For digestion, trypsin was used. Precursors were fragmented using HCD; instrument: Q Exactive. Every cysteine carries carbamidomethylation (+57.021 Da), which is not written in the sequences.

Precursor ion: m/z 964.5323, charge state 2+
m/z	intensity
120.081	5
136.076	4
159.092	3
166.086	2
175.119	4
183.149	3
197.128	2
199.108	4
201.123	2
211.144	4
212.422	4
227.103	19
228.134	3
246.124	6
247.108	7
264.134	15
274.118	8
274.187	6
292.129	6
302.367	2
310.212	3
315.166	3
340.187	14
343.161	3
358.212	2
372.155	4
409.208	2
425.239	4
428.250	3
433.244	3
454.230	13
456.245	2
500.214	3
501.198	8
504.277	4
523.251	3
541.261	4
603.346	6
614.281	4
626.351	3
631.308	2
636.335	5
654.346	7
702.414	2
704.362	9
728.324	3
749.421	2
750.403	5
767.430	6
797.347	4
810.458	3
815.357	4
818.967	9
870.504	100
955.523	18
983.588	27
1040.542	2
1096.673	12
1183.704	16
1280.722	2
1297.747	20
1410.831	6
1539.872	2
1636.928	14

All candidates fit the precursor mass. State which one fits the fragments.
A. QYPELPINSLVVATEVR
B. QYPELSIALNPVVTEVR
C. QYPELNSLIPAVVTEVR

Choice C (QYPELNSLIPAVVTEVR).

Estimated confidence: 99%
Assigned peaks:
ion	m/z
y1	175.119
y2	274.187
y4	504.277
y5	603.346
y6	702.414
y8	870.504
y9	983.588
y10	1096.673
y11	1183.704
y12	1297.747
y13	1410.831
y14	1539.872
y15	1636.928
y15++	818.967
b2	292.129
b5	631.308
y12-NH3	1280.722
y15-NH3++	810.458
b2-H2O	274.118
b3-NH3	372.155
b4-H2O	500.214
b4-NH3	501.198
b5-NH3	614.281
b6-NH3	728.324
b7-NH3	815.357
b9-H2O	1040.542
a2	264.134
p-H2O++	955.523
int(IP-CO)	183.149
int(PE-CO)	199.108
int(SL)	201.123
int(IP)	211.144
int(PE)	227.103
int(LN)	228.134
int(LNS)	315.166
int(PEL)	340.187
int(LNSL)	428.250
int(PELN)	454.230
int(PELNS)	541.261
int(PELNSL)	654.346
imm. Y	136.076